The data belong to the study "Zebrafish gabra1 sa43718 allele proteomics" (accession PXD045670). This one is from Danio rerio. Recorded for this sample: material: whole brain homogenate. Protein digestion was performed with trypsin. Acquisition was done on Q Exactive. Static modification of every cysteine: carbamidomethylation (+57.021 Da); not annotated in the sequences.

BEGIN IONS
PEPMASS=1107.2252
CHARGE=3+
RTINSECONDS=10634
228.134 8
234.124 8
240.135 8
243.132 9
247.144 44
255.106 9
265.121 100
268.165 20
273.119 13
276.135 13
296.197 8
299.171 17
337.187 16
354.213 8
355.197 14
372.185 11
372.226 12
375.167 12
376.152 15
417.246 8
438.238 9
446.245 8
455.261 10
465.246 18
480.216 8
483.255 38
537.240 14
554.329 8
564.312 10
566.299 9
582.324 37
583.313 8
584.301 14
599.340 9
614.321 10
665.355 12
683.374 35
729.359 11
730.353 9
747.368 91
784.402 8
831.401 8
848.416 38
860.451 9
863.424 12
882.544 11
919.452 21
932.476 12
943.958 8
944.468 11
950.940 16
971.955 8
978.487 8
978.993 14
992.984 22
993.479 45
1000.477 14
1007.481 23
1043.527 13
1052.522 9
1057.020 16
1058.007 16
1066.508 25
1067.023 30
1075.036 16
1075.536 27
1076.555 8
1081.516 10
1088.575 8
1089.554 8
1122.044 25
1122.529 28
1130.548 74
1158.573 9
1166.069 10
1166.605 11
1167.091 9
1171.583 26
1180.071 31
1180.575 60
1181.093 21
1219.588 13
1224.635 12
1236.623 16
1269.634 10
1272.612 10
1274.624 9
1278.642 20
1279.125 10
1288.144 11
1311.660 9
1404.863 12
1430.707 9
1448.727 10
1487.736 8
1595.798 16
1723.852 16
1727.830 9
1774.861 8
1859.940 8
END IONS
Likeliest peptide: VFLGQSIDNLHSHFQNFFQVITPLGSQVM(ox) - high
Mods: oxidation on M29; Molecular formula: C152H227N39O43S; Mass error: +1.3 ppm; Source protein: Apolipoprotein A-Ib (apoa1b, A0A0R4IKF0); Protein's organism: Danio rerio; Termini: one end was not made by the enzyme
Peak identities: 228.134 internal NL | 247.144 b2 | 255.106 internal GQS-H2O | 265.121 y2 | 268.165 internal PLG | 273.119 internal GQS | 276.135 internal FQ | 299.171 internal LGQ | 355.197 internal PLGS | 372.185 internal GSQV | 375.167 y3-H2O | 376.152 y3-NH3 | 417.246 b4 | 480.216 y4 | 483.255 internal PLGSQ | 582.324 internal PLGSQV | 614.321 b6-H2O | 683.374 y7-CH4SO | 729.359 y7-H2O | 747.368 y7 | 848.416 y8 | 860.451 b8 | 919.452 b16²⁺ | 944.468 y9-NH3 | 992.984 b17²⁺ | 993.479 b17²⁺ iso1 | 1058.007 b18-NH3²⁺ | 1066.508 b18²⁺ | 1122.044 b19-NH3²⁺ | 1130.548 b19²⁺ | 1180.071 b20²⁺ | 1180.575 b20²⁺ iso1 | 1224.635 b11 | 1236.623 b21²⁺ | 1278.642 b22-NH3²⁺ | 1279.125 y22-H2O²⁺ | 1311.660 b12 | 1430.707 b13-H2O | 1448.727 b13 | 1595.798 b14 | 1723.852 b15